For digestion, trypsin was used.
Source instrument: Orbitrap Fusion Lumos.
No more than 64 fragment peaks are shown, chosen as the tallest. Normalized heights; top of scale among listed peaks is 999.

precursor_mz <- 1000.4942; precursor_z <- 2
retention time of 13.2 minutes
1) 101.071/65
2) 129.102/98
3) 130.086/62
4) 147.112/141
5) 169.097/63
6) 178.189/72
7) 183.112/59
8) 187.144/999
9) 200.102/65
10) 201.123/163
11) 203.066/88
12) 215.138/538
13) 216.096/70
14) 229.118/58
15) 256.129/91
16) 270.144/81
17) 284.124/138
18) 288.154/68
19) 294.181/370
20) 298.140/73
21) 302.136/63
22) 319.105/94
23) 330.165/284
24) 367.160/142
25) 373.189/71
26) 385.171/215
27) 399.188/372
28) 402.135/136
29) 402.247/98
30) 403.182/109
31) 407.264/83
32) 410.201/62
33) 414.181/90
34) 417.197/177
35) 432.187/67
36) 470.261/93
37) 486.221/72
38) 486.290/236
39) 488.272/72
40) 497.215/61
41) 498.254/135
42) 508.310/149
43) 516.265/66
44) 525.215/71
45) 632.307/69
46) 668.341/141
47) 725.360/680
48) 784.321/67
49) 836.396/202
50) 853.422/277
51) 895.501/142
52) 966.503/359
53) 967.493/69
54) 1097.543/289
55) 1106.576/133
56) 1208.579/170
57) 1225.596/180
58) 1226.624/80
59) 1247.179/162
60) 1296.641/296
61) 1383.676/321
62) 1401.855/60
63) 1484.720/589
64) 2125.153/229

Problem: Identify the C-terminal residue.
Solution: Lysine, written K.

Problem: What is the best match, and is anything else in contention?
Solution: TIDSVTSAQMLQGC[+57.0215]TIFK
Certainty: near certain
Other possibilities: none

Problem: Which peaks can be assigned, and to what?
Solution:
a2	187.14
y6	725.36
y13	1484.72
b2	215.14
b4-H2O	399.19
y2	294.18
y8	966.50
y12	1383.68
y11	1296.64
y9	1097.54
b3	330.17
y7	853.42
y7-NH3	836.40
y10	1225.60
b4	417.20
y10-NH3	1208.58
internal VT	201.12
y4	508.31
y1	147.11
y5	668.34
internal DSV-H2O	284.12
b5-H2O	498.25
internal DSVT	403.18
y1-H2O	129.10
internal GC[+57.0215]T	319.11
internal DS	203.07
y3	407.26
internal SVT-H2O	270.14
a5	488.27
internal QML	373.19
internal SVT	288.15
internal GC[+57.0215]TI	432.19
b5	516.27
internal AQ	200.10
immonium Q	101.07
internal DSV	302.14
y1-NH3	130.09
internal VT-H2O	183.11
internal ID	229.12

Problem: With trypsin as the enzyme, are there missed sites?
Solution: None present.